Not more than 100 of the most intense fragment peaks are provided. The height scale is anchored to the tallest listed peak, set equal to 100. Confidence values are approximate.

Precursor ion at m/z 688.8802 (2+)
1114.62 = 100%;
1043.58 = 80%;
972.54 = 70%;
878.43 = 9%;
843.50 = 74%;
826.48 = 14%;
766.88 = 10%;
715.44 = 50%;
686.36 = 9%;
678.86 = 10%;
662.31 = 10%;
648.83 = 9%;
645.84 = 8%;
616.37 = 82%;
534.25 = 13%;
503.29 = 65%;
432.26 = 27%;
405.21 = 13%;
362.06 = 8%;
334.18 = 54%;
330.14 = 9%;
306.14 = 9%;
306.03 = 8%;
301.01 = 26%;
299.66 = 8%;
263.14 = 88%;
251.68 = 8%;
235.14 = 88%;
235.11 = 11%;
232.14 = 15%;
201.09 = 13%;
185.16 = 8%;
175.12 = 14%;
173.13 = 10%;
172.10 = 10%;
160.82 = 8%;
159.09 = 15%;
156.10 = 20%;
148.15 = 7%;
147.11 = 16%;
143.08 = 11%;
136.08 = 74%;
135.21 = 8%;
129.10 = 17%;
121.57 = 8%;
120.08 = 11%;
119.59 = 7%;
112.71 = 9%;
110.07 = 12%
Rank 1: VYAAEQVLAK[Lactyl]GR
Match confidence: 90%
Modifications: lactylation on K10
Molecular formula: C61H101N17O19
Cleavages seen: 10 of 11
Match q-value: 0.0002
Protein match: Cysteine-rich protein 1 (KUF71_013667, A0AAE1LN29)
Position in protein: 279-290
Observed mass: 1375.746 Da
Order taken from the database: V1-Y2
Annotated peaks:
* 175.12 = y1
* 232.14 = y2
* 432.26 = y3
* 503.29 = y4
* 616.37 = y5
* 715.44 = y6
* 843.50 = y7
* 972.54 = y8
* 1043.58 = y9
* 1114.62 = y10
* 263.14 = b2
* 334.18 = b3
* 405.21 = b4
* 534.25 = b5
* 662.31 = b6
* 826.48 = y7-NH3
* 235.14 = a2
* 143.08 = int AA
* 201.09 = int AE
* 235.11 = int YA
* 306.14 = int YAA
* 136.08 = imm. Y

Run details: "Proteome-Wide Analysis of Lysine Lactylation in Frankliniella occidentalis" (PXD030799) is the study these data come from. This one is from Frankliniella sp. BIOUG14947-G11. The sample: material: whole insect; extract: anti-lactyllysine immunoaffinity enrichment. Digested with trypsin. Setup: Q Exactive HF, HCD.